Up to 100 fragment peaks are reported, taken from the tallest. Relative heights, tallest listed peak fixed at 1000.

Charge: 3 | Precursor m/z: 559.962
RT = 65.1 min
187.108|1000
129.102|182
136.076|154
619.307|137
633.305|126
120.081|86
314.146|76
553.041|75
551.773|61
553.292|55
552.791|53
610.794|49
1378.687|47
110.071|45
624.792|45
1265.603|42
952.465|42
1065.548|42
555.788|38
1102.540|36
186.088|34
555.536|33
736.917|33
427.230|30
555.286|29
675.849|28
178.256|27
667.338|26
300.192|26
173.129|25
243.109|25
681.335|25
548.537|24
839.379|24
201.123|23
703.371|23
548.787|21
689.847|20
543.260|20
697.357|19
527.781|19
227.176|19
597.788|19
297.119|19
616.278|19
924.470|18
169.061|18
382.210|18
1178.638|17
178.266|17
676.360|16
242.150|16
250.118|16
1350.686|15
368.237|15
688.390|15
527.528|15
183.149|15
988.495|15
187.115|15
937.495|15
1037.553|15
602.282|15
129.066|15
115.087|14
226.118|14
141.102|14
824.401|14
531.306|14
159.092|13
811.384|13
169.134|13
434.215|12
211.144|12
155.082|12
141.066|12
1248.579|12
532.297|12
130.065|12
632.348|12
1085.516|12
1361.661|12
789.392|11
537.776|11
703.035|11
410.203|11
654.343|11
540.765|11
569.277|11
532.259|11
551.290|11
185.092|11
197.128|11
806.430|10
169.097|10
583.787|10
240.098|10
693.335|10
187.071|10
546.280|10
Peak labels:
* 187.108 = y2
* 300.192 = y3
* 186.088 = b2
* 314.146 = b3
* 427.230 = b4
* 555.286 = b5
* 988.495 = b8
* 1102.540 = b9
* 551.773 = b9²⁺
* 1265.603 = b10
* 633.305 = b10²⁺
* 1378.687 = b11
* 689.847 = b11²⁺
* 169.097 = y2-H2O
* 169.061 = b2-NH3
* 297.119 = b3-NH3
* 410.203 = b4-NH3
* 1085.516 = b9-NH3
* 543.260 = b9-NH3²⁺
* 1248.579 = b10-NH3
* 624.792 = b10-NH3²⁺
* 1361.661 = b11-NH3
* 681.335 = b11-NH3²⁺
* 1350.686 = a11
* 183.149 = int. LP-CO
* 211.144 = int. LP
* 227.176 = int. LL
* 242.150 = int. QL
* 243.109 = int. NQ
* 434.215 = int. NYR
* 136.076 = imm. Y
Putative peptide: ANQLQNYRNYLLPA (near certain)
PTMs: none; Monoisotopic mass: 1676.8635 Da; Matched intensity: 54%; Bonds covered: 9 of 13; Source protein: TP53-binding protein 1 (TP53BP1, Q12888); Residues: 1837-1850; Neutral mass: 1676.864 Da; Order not shown by the fragments: A1-N2, N6-R8, P13-A14

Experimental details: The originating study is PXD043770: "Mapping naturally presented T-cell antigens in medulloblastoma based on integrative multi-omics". Source species: Homo sapiens. Sample conditions: material: brain tumor tissue; clinical group: medulloblastoma; extract: HLA class II immunoprecipitation (Tü39 and L243). The peptides were not produced by a protease digestion step. Acquisition: HCD on Orbitrap Fusion Lumos.